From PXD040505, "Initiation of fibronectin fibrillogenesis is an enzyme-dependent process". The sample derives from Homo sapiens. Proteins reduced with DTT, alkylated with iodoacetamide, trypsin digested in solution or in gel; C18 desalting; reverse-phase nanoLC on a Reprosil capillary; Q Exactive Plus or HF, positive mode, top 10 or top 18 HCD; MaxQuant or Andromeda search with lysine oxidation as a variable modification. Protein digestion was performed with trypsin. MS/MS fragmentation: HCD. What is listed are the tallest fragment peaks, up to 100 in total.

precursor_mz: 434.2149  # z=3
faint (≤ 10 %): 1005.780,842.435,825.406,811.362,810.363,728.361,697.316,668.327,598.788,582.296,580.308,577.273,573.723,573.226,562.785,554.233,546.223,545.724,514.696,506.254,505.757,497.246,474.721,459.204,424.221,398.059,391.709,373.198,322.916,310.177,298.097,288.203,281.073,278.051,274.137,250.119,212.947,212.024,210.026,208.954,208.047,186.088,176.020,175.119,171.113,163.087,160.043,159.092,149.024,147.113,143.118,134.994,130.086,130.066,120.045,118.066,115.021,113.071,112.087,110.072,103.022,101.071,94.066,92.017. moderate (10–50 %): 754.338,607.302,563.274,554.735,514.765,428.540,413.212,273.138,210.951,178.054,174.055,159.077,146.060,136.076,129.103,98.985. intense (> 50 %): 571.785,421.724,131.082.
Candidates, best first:
#1 SANWPYGH(cam)RR, probability 70%
Interpreted peaks: immonium H at 110.072, immonium R-NH3 at 112.087, a2 at 131.082, immonium Y at 136.076, b2 at 159.077, immonium W at 159.092, y1 at 175.119, internal AN at 186.088, y5^2+ at 373.198, y6-NH3^2+ at 413.212, y6^2+ at 421.724, precursor-NH3^3+ at 428.540, b4 at 459.204, y7-NH3^2+ at 506.254, y7^2+ at 514.765, y8-NH3^2+ at 563.274, y8^2+ at 571.785, y9-NH3^2+ at 598.788, y9^2+ at 607.302, internal PYGH(cam)R at 668.327, y5-NH3 at 728.361, y6-NH3 at 825.406, y6 at 842.435